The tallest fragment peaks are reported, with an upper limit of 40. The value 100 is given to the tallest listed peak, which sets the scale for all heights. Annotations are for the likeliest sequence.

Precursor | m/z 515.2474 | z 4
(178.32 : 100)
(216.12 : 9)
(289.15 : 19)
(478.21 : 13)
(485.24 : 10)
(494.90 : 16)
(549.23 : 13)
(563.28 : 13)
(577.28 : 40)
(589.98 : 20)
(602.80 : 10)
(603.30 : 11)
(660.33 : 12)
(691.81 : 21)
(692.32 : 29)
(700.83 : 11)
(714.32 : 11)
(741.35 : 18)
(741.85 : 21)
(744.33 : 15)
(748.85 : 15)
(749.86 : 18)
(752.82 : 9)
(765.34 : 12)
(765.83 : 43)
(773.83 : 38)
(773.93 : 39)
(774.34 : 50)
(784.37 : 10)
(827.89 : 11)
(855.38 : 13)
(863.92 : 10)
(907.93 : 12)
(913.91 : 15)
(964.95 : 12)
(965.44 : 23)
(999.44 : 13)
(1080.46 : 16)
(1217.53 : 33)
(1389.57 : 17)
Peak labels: 289.15 (y5^2) | 478.21 (y4) | 563.28 (c6) | 577.28 (y5) | 602.80 (z11^2) | 603.30 (z11^2+i) | 660.33 (z6) | 691.81 (b13^2) | 692.32 (b13^2+i) | 741.35 (b14^2) | 741.85 (b14^2+i) | 748.85 (z13^2) | 749.86 (c14^2) | 784.37 (z14^2) | 827.89 (z15^2) | 855.38 (c8) | 863.92 (c16^2) | 913.91 (z17^2) | 964.95 (c18^2) | 965.44 (c18^2+i)
Match: SKDGSAYEFKGDPVVESDK - 0.98
Modified residues: none; Theoretical neutral mass: 2056.9589 Da; Share of listed intensity explained: 41%; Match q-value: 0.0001; Measured neutral mass: 2056.960 Da

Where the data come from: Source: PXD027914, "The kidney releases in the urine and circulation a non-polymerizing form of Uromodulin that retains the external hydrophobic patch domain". Sample details: organism: Homo sapiens; method: Orbitrap Fusion Lumos, trypsin digest, EThcD. Protease: trypsin. Precursors were fragmented using EThcD.